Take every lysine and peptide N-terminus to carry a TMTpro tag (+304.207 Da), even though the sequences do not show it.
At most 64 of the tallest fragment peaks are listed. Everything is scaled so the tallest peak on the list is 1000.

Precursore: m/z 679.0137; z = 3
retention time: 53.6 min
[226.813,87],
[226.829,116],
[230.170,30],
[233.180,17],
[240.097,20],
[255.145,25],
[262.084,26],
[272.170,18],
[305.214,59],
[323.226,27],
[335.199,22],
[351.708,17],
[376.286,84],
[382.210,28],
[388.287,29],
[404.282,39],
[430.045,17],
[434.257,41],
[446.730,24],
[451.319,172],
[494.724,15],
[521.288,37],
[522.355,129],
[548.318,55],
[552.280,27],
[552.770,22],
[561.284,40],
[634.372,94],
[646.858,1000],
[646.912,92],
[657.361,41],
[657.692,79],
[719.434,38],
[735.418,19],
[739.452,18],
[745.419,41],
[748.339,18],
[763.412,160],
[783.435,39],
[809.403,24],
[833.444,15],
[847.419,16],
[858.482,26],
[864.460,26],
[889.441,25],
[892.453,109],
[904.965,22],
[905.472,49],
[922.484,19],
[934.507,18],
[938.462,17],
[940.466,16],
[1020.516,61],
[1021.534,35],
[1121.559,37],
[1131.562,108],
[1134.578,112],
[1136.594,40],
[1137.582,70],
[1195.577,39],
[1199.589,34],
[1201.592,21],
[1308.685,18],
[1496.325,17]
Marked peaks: y1 +K = 451.319; y2 +A = 522.355; y3^2 +M[Oxidation] = 335.199; y4 +N = 783.435; b1 +E = 434.257; b2 +S = 521.288; b3 +L = 634.372; b4 +E = 763.412; b5 +E = 892.453; b6 +Q = 1020.516; b7 +T = 1121.559; y4-CH4SO = 719.434; a4 = 735.418; a5 = 864.460; tag ion = 305.214
Top hit: ESLEEQTMNM[Oxidation]AK
Certainty: confident, 98%
Modifications: oxidation on M10; Precursor mass error: -3.2 ppm; Bond coverage: 11 of 11; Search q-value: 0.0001; Observed mass: 2034.019 Da; Residues the ladder does not order: none

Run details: Digestion protease: trypsin. Data were collected on Orbitrap Fusion Lumos.